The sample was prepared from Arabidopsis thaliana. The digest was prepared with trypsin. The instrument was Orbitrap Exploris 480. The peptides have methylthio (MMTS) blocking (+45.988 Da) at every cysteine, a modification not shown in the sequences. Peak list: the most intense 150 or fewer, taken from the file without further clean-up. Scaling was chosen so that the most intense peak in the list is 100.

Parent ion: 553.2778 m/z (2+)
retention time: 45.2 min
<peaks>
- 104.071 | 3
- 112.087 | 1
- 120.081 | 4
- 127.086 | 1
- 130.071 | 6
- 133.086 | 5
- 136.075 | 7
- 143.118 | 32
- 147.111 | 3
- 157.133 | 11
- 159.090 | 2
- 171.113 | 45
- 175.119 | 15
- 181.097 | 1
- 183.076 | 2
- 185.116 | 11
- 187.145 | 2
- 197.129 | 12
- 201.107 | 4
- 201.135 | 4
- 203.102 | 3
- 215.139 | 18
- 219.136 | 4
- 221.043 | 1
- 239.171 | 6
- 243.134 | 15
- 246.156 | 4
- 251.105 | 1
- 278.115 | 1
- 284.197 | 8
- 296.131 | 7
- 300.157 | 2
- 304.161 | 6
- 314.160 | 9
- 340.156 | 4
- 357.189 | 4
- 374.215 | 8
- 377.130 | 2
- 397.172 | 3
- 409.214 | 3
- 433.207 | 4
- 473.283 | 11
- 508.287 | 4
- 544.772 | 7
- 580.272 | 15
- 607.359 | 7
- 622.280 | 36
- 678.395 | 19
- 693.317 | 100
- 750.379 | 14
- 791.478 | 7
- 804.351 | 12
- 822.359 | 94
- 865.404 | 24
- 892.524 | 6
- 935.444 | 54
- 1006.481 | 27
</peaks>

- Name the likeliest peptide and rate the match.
  - VALEACVQAR | 99%

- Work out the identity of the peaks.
  693.317 = y6, 822.359 = y7, 935.444 = y8, 171.113 = b2, 622.280 = y5, 143.118 = a2, 1006.481 = y9, 215.139 = int. LE-CO, 175.119 = y1, 243.134 = int. LE, 804.351 = y7-H2O, 473.283 = y4, 284.197 = b3, 374.215 = y3, 357.189 = y3-NH3, 246.156 = y2, 377.130 = int. CVQ, 112.087 = Imm-R-NH3, 221.043 = int. AC